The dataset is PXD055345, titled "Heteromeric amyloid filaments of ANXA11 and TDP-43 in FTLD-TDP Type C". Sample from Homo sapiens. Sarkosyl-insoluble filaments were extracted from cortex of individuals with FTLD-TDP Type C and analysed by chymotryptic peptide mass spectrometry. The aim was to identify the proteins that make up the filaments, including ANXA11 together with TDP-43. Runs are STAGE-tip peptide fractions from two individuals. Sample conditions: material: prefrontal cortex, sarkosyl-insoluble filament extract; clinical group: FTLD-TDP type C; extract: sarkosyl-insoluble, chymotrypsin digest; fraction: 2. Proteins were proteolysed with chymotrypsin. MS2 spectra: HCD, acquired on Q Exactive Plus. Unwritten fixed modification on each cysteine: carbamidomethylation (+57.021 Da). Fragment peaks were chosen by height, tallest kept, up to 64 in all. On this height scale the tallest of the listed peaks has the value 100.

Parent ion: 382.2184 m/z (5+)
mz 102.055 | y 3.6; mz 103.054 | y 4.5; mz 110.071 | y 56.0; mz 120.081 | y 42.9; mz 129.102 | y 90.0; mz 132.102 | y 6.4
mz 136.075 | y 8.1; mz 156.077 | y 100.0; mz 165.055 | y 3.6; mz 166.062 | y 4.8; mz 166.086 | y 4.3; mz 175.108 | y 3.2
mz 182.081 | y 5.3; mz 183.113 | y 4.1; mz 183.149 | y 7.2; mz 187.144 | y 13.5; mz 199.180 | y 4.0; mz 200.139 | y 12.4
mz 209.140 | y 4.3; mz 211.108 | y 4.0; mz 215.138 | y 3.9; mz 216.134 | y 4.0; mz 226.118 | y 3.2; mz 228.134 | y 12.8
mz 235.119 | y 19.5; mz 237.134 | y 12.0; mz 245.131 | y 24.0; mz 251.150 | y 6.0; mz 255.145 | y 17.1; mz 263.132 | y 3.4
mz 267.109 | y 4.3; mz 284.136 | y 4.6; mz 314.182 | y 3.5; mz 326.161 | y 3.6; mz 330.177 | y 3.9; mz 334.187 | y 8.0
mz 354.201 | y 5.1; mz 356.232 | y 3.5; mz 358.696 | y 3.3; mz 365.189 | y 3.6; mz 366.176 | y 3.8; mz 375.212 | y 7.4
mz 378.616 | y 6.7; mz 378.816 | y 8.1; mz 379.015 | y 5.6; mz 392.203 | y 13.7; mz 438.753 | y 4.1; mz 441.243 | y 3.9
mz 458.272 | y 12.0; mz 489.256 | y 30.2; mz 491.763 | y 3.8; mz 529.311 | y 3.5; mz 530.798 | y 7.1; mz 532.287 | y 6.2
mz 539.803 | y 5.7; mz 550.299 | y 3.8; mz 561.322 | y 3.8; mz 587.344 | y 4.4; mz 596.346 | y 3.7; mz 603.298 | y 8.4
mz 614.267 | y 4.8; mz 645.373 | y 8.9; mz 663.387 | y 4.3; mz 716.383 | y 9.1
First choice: AKNSKPIHTTILNPHVH (near certain)
Modified residues: none | Share of listed intensity explained: 61% | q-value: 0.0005 | Source protein: Calcium/calmodulin-dependent protein kinase type II subunit beta (CAMK2B, Q13554) | Position in protein: 592-608 | Order taken from the database: A1-K2, S4-K5, P6-H8
Assigned peaks: imm(H) (110.07) | y(1) (156.08) | b(2)-NH3 (183.11) | internal-TI-CO (187.14) | b(2) (200.14) | internal-TI (215.14) | internal-SK (216.13) | internal-LN (228.13) | internal-PH (235.12) | y(2)-H2O (237.13) | y(4)^2 (245.13) | internal-IH (251.15) | y(2) (255.15) | b(3) (314.18) | internal-KNS (330.18) | internal-PHV (334.19) | y(6)^2 (358.70) | p-H2O^5 (378.62) | p-NH3^5 (378.82) | p-NH3^5 isotope (379.02) | y(3) (392.20) | b(8)^2 (438.75) | internal-KNSK (458.27) | y(4) (489.26) | b(5) (529.31) | b(10)-H2O^2 (530.80) | b(10)^2 (539.80) | internal-PIHTT (550.30) | b(11)-H2O^2 (587.34) | b(11)^2 (596.35) | y(5) (603.30) | y(6) (716.38)